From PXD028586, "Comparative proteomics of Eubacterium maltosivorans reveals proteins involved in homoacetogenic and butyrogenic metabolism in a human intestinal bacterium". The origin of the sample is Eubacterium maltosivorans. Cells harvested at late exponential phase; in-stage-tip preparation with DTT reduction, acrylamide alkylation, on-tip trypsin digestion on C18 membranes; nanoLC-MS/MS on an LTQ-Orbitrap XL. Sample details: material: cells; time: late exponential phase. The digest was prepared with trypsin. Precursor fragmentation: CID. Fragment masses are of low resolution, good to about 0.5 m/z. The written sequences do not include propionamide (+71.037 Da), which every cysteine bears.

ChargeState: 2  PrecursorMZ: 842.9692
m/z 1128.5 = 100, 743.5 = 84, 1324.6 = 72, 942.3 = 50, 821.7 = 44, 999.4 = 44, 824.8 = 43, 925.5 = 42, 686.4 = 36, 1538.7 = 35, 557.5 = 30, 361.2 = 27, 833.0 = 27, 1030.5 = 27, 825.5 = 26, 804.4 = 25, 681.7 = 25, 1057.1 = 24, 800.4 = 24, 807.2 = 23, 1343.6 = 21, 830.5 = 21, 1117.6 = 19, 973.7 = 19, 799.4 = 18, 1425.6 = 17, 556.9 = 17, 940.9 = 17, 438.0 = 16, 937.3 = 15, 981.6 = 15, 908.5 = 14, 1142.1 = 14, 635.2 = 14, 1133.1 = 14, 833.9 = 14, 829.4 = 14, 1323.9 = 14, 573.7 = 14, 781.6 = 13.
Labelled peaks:
mz,ion
361.2,y3
557.5,y5
686.4,y6
743.5,y7
973.7,y9
1030.5,y10
1117.6,y11
1343.6,y13
942.3,b10
999.4,b11
1128.5,b12
1324.6,b14
1425.6,b15
1538.7,b16
438.0,b5-NH3
825.5,b9-H2O or y8-NH3
Proposed peptide: NAGVLLSGMVGEPVTIK, very high
PTMs: none
Elemental formula: C74H129N19O23S
Calculated monoisotopic mass: 1683.9229 Da
Share of listed intensity explained: 55%
Bond coverage: 10 of 16
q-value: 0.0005
Precursor neutral mass: 1683.924 Da
Residues whose order the peaks leave open: N1-V4, M9-V10, P13-V14